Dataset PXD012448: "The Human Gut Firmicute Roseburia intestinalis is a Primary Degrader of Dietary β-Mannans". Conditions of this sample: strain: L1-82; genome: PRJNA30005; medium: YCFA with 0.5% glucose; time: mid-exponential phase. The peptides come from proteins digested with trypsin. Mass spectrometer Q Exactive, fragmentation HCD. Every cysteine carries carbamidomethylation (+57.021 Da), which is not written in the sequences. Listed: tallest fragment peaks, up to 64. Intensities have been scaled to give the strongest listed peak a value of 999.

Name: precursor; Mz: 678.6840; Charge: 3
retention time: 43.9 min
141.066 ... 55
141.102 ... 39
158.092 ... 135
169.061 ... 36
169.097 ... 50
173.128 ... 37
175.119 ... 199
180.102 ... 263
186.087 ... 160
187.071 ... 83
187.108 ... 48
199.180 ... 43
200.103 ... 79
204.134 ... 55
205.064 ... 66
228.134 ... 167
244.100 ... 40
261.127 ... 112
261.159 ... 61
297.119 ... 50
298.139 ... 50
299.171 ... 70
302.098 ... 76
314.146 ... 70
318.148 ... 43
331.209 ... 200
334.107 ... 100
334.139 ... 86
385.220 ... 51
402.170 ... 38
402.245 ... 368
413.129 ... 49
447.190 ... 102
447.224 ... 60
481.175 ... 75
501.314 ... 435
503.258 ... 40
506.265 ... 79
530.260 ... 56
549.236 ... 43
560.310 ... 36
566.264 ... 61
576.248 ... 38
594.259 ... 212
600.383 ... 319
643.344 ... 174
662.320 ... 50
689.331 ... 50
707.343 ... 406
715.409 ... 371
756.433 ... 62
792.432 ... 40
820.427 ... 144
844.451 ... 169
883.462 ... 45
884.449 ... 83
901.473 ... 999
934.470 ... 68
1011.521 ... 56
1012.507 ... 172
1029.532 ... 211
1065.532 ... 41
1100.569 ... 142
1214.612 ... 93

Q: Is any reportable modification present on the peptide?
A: Modified: yes (oxidation on M2).

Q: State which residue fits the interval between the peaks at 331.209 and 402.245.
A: gap=71.036; residue=alanine (A); residue mass=71.037

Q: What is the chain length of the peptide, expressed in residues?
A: 19 residues long.

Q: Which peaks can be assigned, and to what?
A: 175.119 y1; 331.209 y3; 402.245 y4; 501.314 y5; 600.383 y6; 715.409 y7; 844.451 y8; 901.473 y9; 1029.532 y10; 1100.569 y11; 1214.612 y12; 261.127 b2; 318.148 b3; 447.190 b4; 594.259 b5; 707.343 b6; 820.427 b7; 934.470 b8; 158.092 y1-NH3; 385.220 y4-NH3; 883.462 y9-H2O; 884.449 y9-NH3; 1011.521 y10-H2O; 1012.507 y10-NH3; 506.265 y10-H2O++; 530.260 b5-CH4SO; 576.248 b5-H2O; 643.344 b6-CH4SO; 689.331 b6-H2O; 756.433 b7-CH4SO; 566.264 a5; 792.432 a7; 169.061 int. GE-H2O; 186.087 int. NA; 187.071 int. GE; 200.103 int. AQ; 205.064 int. M(ox)G; 228.134 int. IN; 261.159 int. FL; 299.171 int. INA; 302.098 int. GED; 314.146 int. NAQ; 334.107 int. M(ox)GE; 334.139 int. GEF; 447.224 int. GEFL; 481.175 int. M(ox)GEF

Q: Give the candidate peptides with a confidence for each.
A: LM(ox)GEFLINAQGEDVVAGVR (99%)

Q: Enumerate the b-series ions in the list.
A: b2, b3, b4, b5, b6, b7 and b8.

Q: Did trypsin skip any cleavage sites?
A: It has none.